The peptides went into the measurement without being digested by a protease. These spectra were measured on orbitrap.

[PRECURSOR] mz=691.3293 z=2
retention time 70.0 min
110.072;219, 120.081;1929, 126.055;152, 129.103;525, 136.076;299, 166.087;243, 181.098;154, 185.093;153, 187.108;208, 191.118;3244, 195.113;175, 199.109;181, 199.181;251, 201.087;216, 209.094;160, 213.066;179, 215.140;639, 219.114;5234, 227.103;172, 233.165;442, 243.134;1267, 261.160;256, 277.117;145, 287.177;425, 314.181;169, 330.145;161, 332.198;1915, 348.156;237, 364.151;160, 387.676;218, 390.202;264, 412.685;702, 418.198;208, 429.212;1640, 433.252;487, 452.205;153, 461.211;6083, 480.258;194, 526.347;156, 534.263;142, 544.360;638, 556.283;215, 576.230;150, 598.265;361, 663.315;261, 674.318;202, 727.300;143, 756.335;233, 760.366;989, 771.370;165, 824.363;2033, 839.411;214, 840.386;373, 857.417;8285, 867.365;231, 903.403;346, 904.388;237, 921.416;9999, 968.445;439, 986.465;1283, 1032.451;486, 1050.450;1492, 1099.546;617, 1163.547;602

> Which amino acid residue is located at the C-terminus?
F (phenylalanine).

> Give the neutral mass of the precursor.
1380.644 Da, obtained as 2 × (m/z − 1.00728).

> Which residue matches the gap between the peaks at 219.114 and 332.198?
Spacing 113.084 -> leucine or isoleucine (L/I), residue mass 113.084.

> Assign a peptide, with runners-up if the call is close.
AFIEPPERM(ox)EF
Estimated confidence: 99%

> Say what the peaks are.
| m/z | ion |
|---|---|
| 166.087 | y_1 +F |
| 598.265 | y_4 +RM(ox)E |
| 824.363 | y_6 +PE |
| 412.685 | y_6^2 |
| 921.416 | y_7 +P |
| 461.211 | y_7^2 |
| 1050.450 | y_8 +E |
| 1163.547 | y_9 +I |
| 219.114 | b_2 +AF |
| 332.198 | b_3 +I |
| 277.117 | y_2-H2O |
| 663.315 | y_5-CH4SO |
| 760.366 | y_6-CH4SO |
| 857.417 | y_7-CH4SO |
| 903.403 | y_7-H2O |
| 904.388 | y_7-NH3 |
| 429.212 | y_7-CH4SO^2 |
| 452.205 | y_7-H2O^2 |
| 986.465 | y_8-CH4SO |
| 1032.451 | y_8-H2O |
| 1099.546 | y_9-CH4SO |
| 191.118 | a_2 |
| 195.113 | internal-PP |
| 199.109 | internal-EP-CO |
| 209.094 | internal-EP-H2O |
| 215.140 | internal-IE-CO |
| 227.103 | internal-EP |
| 233.165 | internal-FI-CO |
| 243.134 | internal-IE |
| 261.160 | internal-FI |
| 390.202 | internal-FIE |
| 480.258 | internal-PPER |
| 756.335 | internal-PPERM(ox)E |
| 120.081 | immonium F |

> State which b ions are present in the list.
b2 and b3.